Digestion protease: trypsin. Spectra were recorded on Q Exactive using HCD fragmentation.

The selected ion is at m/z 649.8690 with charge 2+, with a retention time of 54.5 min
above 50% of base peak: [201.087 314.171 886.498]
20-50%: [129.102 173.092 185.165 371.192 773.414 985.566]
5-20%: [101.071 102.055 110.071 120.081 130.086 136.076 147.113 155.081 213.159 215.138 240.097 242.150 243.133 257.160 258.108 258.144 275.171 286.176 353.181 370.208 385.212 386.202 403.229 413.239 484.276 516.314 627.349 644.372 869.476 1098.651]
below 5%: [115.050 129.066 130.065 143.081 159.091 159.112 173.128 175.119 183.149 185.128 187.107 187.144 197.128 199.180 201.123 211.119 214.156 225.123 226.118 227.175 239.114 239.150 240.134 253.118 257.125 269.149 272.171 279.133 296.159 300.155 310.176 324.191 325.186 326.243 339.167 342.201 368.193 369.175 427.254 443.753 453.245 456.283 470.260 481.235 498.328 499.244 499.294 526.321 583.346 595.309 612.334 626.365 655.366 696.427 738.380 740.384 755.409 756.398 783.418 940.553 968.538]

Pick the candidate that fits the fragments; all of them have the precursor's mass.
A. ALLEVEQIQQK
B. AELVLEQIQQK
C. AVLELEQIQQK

Option B, AELVLEQIQQK. Matched fragment ions of the b and y series: 11 for A, 16 for B and 12 for C.

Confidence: firm
Annotation: 201.087 -> b2, 314.171 -> b3, 886.498 -> y7, 173.092 -> a2, 773.414 -> y6, 185.165 -> LV-CO internal, 129.102 -> y1-H2O, 371.192 -> LEQ internal, 985.566 -> y8, 386.202 -> y3-NH3, 213.159 -> LV internal, 516.314 -> y4, 403.229 -> y3, 644.372 -> y5, 147.113 -> y1, 413.239 -> b4, 102.055 -> Imm-E, 258.144 -> y2-NH3, 275.171 -> y2, 243.133 -> EL internal, 627.349 -> y5-NH3, 353.181 -> LEQ-H2O internal, 370.208 -> QIQ internal, 257.160 -> y2-H2O, 130.086 -> y1-NH3, 1098.651 -> y9, 258.108 -> EQ internal, 286.176 -> a3, 101.071 -> Imm-Q, 242.150 -> QI internal, 215.138 -> EL-CO internal, 484.276 -> LEQI internal, 240.097 -> EQ-H2O internal, 869.476 -> y7-NH3, 755.409 -> y6-H2O, 257.125 -> QQ internal, 342.201 -> ELV internal, 470.260 -> VLEQ internal, 968.538 -> y8-NH3, 783.418 -> b7, 214.156 -> QI-CO internal, 526.321 -> b5, 225.123 -> EL-H2O internal, 324.191 -> ELV-H2O internal, 498.328 -> a5, 296.159 -> b3-H2O, 443.753 -> y7^2, 326.243 -> LVL internal, 655.366 -> b6